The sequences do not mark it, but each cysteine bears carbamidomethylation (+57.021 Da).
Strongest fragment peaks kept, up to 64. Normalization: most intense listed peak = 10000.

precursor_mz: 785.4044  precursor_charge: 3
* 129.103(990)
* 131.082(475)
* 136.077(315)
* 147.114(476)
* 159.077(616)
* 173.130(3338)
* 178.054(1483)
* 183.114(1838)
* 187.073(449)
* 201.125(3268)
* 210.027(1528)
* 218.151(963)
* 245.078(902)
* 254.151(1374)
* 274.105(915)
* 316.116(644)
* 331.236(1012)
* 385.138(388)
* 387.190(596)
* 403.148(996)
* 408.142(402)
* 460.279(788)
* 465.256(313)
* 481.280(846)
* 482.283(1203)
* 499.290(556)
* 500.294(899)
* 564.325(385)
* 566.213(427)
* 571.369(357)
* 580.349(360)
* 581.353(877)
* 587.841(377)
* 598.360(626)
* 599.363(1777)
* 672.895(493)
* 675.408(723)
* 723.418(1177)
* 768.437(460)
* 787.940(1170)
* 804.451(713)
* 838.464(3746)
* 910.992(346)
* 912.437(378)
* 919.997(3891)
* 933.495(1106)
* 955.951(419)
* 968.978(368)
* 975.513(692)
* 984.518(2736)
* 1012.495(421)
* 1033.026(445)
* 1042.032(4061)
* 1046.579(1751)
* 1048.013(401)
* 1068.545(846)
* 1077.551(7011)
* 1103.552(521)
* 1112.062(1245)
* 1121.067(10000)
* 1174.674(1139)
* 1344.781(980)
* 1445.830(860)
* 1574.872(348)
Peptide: ISADEYTETGLKLEESKEIAK, very high
Modifications: none
Monoisotopic mass: 2353.1901 Da
Share of listed intensity explained: 82%
Bond coverage: 18 of 20
Order taken from the database: G10-L11, S16-K17
Marked peaks: y1 = 147.114; y2 = 218.151; y3 = 331.236; y4 = 460.279; y6 = 675.408; y7 = 804.451; y8 = 933.495; y9 = 1046.579; y10 = 1174.674; y10++ = 587.841; y12 = 1344.781; y12++ = 672.895; y13 = 1445.830; y13++ = 723.418; y14 = 1574.872; y14++ = 787.940; y15++ = 838.464; y16++ = 919.997; y17++ = 984.518; y18++ = 1042.032; y19++ = 1077.551; y20++ = 1121.067; b2 = 201.125; b4 = 387.190; b18++ = 1012.495; y1-H2O = 129.103; y16-H2O++ = 910.992; y17-H2O++ = 975.513; y18-H2O++ = 1033.026; y19-H2O++ = 1068.545; y20-H2O++ = 1112.062; b2-H2O = 183.114; b3-H2O = 254.151; a2 = 173.130; int. SA-CO = 131.082; int. SA = 159.077; int. AD = 187.073; int. DE = 245.078; int. SAD = 274.105; int. ADE = 316.116; int. SADE = 403.148; int. DEY = 408.142; Imm-Y = 136.077

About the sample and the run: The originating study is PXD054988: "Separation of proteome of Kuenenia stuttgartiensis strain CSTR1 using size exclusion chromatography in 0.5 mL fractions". The sample was obtained from Candidatus Kuenenia stuttgartensis. Cell extract of the anammox bacterium Kuenenia stuttgartiensis strain CSTR1 was separated by size exclusion chromatography into 0.5 mL fractions. Each fraction and the crude extract were analysed by shotgun proteomics to map protein elution profiles. Experimental condition: run type: fraction series; strain: CSTR1; material: cell extract; extract: size exclusion fraction F17 (0.5 mL); fraction: F17. For digestion, trypsin was used. Mass spectrometer Orbitrap Fusion, fragmentation HCD.